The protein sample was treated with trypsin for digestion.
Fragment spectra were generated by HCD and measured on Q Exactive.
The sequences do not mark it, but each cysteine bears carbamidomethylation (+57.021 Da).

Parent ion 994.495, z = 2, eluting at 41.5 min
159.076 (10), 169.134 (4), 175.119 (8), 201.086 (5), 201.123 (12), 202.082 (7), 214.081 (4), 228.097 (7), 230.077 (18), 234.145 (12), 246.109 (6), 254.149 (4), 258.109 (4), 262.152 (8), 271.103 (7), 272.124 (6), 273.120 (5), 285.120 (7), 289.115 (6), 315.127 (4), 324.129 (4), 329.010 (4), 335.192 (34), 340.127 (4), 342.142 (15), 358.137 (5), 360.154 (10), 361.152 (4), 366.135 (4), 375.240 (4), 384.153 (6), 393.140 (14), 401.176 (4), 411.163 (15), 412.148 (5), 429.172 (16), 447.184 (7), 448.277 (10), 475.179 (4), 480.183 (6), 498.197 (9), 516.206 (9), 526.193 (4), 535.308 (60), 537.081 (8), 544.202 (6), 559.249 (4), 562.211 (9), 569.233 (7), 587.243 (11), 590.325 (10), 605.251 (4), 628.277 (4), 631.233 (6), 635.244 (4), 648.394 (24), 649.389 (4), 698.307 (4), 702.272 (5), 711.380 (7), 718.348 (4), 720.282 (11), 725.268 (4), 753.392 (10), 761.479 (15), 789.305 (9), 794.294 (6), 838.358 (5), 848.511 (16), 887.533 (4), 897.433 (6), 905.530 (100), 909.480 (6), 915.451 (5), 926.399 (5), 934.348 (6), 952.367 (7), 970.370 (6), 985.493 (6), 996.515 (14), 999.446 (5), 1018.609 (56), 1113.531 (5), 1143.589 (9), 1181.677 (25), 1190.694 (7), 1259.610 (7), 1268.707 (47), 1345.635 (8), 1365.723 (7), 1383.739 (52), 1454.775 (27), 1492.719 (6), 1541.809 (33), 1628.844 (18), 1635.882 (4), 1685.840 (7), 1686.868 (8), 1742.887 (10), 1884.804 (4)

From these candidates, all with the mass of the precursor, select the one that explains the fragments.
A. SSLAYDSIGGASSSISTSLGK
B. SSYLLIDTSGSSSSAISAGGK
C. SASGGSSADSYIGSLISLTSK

C, sequence SASGGSSADSYIGSLISLTSK.

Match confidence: very strong, 99%
Peak labels: 905.530 [y9], 535.308 [y5], 1018.609 [y10], 1383.739 [y13], 1268.707 [y12], 335.192 [y3], 1541.809 [y15], 1454.775 [y14], 1181.677 [y11], 648.394 [y6], 1628.844 [y16], 429.172 [b6-H2O], 848.511 [y8], 761.479 [y7], 342.142 [b5-H2O], 201.123 [internal SL], 234.145 [y2], 720.282 [b9], 587.243 [b8-H2O], 448.277 [y4], 1742.887 [y18], 159.076 [b2], 360.154 [b5], 516.206 [b7-H2O], 789.305 [b10-H2O], 447.184 [b6], 285.120 [b4-H2O], 952.367 [b11-H2O], 228.097 [b3-H2O], 202.082 [internal SGG], 1685.840 [y17], 1365.723 [y13-H2O], 985.493 [precursor-H2O++], 970.370 [b11], 246.109 [b3], 289.115 [internal SGGS], 915.451 [y19++], 273.120 [internal ASGG], 702.272 [b9-H2O], 887.533 [y9-H2O], 605.251 [b8]